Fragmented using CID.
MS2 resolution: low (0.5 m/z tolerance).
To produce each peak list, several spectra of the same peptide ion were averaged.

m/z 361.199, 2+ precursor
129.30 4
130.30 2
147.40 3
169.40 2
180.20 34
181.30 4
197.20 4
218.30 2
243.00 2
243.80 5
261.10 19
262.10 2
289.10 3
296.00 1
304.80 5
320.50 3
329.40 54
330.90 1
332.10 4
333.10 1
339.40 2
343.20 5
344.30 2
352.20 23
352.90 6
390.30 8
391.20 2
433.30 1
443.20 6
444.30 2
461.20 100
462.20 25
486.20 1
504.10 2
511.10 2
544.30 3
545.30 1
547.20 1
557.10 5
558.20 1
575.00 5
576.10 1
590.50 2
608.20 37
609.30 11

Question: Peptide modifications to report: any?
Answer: Yes, as follows: oxidation on M2.

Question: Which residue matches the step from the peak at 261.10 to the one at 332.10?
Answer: Spacing 71.00 -> alanine (A), residue mass 71.04.

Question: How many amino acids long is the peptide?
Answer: Residue count: 7.

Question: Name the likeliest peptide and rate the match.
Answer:
- IM(+15.99)ATAAK (0.99)

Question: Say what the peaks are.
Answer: y3 289.10, y4 390.30, y5 461.20, y6 608.20, b2 261.10, b3 332.10, y5-H2O 443.20, b2-H2O 243.00, precursor-H2O^2+ 352.20, y4 13C 391.20, y5-H2O 13C 444.30, y5 13C 462.20, y6 13C 609.30

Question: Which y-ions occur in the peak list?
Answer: y3, y4, y5 and y6.

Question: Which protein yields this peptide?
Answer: Lactaldehyde dehydrogenase (aldA, P25553), residues 237 to 243.

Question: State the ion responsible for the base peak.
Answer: The peak at m/z 461.20 is the ion y5, which here means the last 5 residues (ATAAK), charge 1+.

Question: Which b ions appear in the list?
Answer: b2 and b3.